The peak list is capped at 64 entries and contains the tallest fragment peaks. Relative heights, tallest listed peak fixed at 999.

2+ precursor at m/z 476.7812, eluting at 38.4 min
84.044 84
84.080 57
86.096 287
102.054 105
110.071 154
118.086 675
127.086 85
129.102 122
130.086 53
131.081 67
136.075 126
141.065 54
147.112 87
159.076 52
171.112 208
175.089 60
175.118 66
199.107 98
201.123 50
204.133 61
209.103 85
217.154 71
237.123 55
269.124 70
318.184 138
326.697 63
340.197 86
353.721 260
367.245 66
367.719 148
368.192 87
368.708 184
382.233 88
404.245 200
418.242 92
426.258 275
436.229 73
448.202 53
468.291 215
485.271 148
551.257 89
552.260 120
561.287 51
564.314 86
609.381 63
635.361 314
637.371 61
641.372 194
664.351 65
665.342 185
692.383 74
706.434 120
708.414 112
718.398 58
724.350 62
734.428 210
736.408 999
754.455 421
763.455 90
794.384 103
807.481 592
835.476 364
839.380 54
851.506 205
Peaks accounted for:
118.086 → y1
217.154 → y2
485.271 → y6
641.372 → y7
754.455 → y8
851.506 → y9
426.258 → y9++
199.107 → b2
468.291 → b4
340.197 → b7++
736.408 → b8
368.708 → b8++
835.476 → b9
418.242 → b9++
718.398 → b8-H2O
171.112 → a2
708.414 → a8
807.481 → a9
269.124 → internal-PGGG
367.245 → internal-PLR
368.192 → internal-PGGGV
86.096 → Imm-L/I
Top candidate: TPLRPGGGVV
Conf.: 99%
Competing matches: none close
Share of listed intensity explained: 57% | Bond coverage: 7 of 9 | Neutral mass: 951.548 Da | Termini: one end was not made by the enzyme | Residues whose order the peaks leave open: P5-G7

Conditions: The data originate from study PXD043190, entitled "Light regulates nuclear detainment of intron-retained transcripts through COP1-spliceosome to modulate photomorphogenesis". The material is from Arabidopsis thaliana. Experimental condition: genotype: DCS3 overexpression (HA tag); treatment: immunoprecipitation bait DCS3 (HA tag). Proteolysis was carried out with trypsin. Run on Orbitrap Fusion, fragmented with HCD.